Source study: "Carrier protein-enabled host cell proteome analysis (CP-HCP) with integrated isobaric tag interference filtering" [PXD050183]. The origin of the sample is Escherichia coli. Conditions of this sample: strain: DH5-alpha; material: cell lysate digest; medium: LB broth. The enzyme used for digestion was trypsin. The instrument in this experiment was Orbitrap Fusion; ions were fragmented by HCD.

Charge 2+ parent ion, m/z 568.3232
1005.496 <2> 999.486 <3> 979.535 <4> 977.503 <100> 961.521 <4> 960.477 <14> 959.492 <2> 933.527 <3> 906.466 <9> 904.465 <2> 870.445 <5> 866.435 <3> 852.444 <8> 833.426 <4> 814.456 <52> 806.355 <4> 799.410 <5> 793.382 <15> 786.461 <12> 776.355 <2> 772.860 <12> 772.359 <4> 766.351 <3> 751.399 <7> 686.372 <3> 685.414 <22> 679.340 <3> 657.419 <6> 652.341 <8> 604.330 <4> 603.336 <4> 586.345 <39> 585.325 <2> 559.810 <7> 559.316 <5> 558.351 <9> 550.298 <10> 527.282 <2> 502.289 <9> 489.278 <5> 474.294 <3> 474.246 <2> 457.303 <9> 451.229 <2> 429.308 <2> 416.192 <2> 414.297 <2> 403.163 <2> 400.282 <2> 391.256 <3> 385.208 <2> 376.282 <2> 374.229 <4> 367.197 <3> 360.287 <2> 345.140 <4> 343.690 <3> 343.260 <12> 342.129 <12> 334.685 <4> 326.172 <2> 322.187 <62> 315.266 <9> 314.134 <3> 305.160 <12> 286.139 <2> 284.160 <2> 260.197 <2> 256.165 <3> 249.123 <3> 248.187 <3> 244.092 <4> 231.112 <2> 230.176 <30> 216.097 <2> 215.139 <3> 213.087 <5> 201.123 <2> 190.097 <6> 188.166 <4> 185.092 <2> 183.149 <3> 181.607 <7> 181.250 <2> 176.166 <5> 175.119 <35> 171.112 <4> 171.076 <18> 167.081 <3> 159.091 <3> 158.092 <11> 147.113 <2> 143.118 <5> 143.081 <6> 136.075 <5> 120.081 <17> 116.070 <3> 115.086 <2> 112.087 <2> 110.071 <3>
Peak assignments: 175.12 y1 +R, 322.19 y2 +F, 451.23 y3 +E, 550.30 y4 +V, 679.34 y5 +E, 793.38 y6 +N, 343.26 b1 +(tmt)-L, 457.30 b2 +N, 586.35 b3 +E, 685.41 b4 +V, 814.46 b5 +E, 961.52 b6 +F, 158.09 y1-NH3, 305.16 y2-NH3, 776.36 y6-NH3, 429.31 a2, 558.35 a3, 786.46 a5, 933.53 a6, 559.32 precursor-H2O²⁺, 559.81 precursor-NH3²⁺, 216.10 int(NE-CO), 244.09 int(NE), 112.09 immonium R-NH3, 120.08 immonium F
Candidate peptides:
1. (tmt)-LNEVEFR [95%]
Modified residues: a TMT 6/10/11-plex tag on the N-terminus
Monoisotopic mass: 1134.6236 Da
Precursor mass error: +7.2 ppm
Bonds covered: 6 of 6
Protein: Phenylalanine--tRNA ligase beta subunit (pheT, Q8XE32)
Position in protein: 631-637
Species: Escherichia coli